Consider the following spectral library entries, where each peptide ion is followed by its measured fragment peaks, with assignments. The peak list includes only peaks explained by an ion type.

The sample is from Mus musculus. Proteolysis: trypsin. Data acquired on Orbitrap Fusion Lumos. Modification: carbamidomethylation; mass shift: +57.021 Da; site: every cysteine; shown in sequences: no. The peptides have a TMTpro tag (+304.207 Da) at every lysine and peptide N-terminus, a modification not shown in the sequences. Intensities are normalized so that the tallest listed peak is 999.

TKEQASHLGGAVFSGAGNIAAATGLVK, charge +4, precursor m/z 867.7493
110.072 119 imm H
120.082 125 imm F
305.216 147 tag ion
451.322 999 y1
464.273 84 b7³⁺
501.960 78 b8³⁺
520.973 68 b9³⁺
539.981 295 b10³⁺
550.391 666 y2
563.660 703 b11³⁺
583.861 77 b5²⁺
596.683 644 b12³⁺
627.371 198 b6²⁺
645.703 210 b13³⁺
663.482 190 y3
674.718 129 b14³⁺
686.899 84 b7-H2O²⁺
693.728 186 b15³⁺
695.904 392 b7²⁺
717.406 118 b16³⁺
717.737 174 b16³⁺ M+1
720.498 459 y4
752.444 227 b8²⁺
780.963 106 b9²⁺
809.467 182 b10²⁺
821.547 276 y5
836.469 102 b11-NH3²⁺
844.985 506 b11²⁺
892.580 153 y6
894.518 432 b12²⁺
963.627 88 y7
968.066 137 b13²⁺
1002.572 79 b14-H2O²⁺
Estimated confidence: 0.90

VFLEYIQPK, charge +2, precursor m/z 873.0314
101.072 117 imm Q
120.081 246 imm F
136.076 138 imm Y
305.217 637 tag ion
376.290 243 a1
404.286 665 b1
451.322 344 y1
548.376 999 y2
551.354 465 b2
658.426 142 y3-H2O
659.412 222 y3-NH3
664.436 273 b3
793.482 661 b4
956.551 521 b5
1069.629 250 b6
1197.688 128 b7
Estimated confidence: 0.99

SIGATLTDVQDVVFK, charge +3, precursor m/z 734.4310
120.082 86 imm F
217.083 89 internal TD
244.094 310 internal QD
305.215 84 tag ion
343.161 201 internal DVQ
392.250 251 b1
451.321 543 y1
505.332 196 b2
562.353 213 b3
598.391 999 y2
605.394 140 a4
633.392 769 b4
697.457 601 y3
716.428 485 b5-H2O
796.532 209 y4
829.522 122 b6-H2O
847.526 265 b6
911.565 87 y5
948.572 109 b7
1063.600 570 b8
1162.673 98 b9
Estimated confidence: 0.99